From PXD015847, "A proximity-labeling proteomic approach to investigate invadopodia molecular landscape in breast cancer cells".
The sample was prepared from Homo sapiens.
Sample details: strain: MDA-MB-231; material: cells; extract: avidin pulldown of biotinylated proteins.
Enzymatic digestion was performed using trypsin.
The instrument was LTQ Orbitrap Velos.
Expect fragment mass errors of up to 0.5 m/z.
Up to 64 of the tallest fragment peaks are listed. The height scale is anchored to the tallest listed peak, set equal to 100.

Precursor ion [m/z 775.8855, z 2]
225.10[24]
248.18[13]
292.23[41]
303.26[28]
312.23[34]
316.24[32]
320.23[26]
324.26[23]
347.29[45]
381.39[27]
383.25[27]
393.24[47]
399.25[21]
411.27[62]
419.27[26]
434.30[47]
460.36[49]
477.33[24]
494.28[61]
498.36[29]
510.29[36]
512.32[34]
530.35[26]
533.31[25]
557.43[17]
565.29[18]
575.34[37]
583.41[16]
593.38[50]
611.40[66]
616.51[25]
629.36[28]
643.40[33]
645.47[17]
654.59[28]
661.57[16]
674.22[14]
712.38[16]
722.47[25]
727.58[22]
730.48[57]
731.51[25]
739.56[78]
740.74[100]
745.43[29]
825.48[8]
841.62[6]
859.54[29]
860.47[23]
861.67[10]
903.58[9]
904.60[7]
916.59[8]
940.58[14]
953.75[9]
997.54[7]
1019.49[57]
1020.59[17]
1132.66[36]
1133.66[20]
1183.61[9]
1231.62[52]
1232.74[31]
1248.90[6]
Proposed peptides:
#1 (cam)-YVVLC(cam)ESPQDKR, 65%
Measured neutral mass: 1549.756 Da
Peak annotations:
y2 303.26
y5 643.40
y6 730.48
y7 859.54
y8 1019.49
y8(2+) 510.29
y9 1132.66
y10 1231.62
y10(2+) 616.51
b2 320.23
b3 419.27
y7-H2O 841.62
a2 292.23
y6 isotope 731.51
y8 isotope 1020.59
y10 isotope 1232.74